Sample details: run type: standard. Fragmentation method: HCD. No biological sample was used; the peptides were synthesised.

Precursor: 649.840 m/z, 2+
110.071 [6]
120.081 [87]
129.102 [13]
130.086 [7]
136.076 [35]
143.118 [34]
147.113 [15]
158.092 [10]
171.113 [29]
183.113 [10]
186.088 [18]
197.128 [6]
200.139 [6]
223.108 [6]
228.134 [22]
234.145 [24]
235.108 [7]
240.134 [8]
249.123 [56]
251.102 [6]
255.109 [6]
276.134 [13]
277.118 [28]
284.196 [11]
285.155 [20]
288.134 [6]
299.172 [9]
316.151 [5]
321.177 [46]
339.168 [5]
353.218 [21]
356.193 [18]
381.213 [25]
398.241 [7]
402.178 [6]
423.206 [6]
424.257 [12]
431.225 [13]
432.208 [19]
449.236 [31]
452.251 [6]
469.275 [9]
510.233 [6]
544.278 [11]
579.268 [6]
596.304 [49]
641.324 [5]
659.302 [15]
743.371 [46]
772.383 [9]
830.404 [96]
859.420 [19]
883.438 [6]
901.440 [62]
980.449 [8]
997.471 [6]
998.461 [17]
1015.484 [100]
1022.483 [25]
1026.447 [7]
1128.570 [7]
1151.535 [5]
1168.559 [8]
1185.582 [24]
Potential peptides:
  LGINASFFQSSK (confidence 0.99)
PTMs: none; Explained intensity: 74%; Neutral mass: 1297.665 Da
Annotated peaks:
y1	147.113
y2	234.145
y3	321.177
y4	449.236
y5	596.304
y6	743.371
y7	830.404
y8	901.440
y9	1015.484
y10	1128.570
y11	1185.582
b2	171.113
b3	284.196
b4	398.241
b5	469.275
y1-H2O	129.102
y1-NH3	130.086
y4-H2O	431.225
y4-NH3	432.208
y8-H2O	883.438
y9-H2O	997.471
y9-NH3	998.461
y11-NH3	1168.559
b4-NH3	381.213
b5-NH3	452.251
a2	143.118
precursor-NH3^2+	641.324
internal NA-CO	158.092
internal NA	186.088
internal IN-CO	200.139
internal IN	228.134
internal SF	235.108
internal FQ	276.134
internal GIN	285.155
internal INA	299.172
internal GINA	356.193
internal FFQ	423.206
internal SFFQ	510.233
imm F	120.081